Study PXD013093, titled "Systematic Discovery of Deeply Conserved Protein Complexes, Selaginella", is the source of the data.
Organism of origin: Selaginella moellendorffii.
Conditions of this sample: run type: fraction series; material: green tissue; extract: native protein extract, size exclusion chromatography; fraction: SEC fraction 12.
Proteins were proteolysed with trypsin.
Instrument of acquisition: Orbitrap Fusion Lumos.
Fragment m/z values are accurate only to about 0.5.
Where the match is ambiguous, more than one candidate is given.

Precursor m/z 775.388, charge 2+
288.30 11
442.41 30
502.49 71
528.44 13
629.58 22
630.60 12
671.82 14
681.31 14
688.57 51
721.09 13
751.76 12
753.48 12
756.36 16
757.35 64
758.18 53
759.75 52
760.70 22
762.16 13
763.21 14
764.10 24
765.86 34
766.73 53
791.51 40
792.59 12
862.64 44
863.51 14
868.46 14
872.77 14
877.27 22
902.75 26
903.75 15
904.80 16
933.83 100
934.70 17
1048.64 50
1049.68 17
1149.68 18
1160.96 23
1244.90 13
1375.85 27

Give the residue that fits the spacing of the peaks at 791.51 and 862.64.
Here the gap is 71.13, a match for alanine (A) with its residue mass of 71.04.

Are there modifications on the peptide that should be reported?
Yes, the following: acetylation on the N-terminus and oxidation on M1.

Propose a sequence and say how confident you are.
[+42.0106]-M[+15.9949]EASSNLAWTLIR 99%

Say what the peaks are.
y4 502.49; precursor-H2O^2 766.73; y6 759.75; y5 688.57; b9 1048.64; b8 862.64; b7 791.51; b12 1375.85; y10 1160.96; y6+i 760.70; b10 1149.68; b9+i 1049.68; b8+i 863.51; y7 872.77; y12^2 681.31; y9-H2O^2 528.44; b7+i 792.59; y2 288.30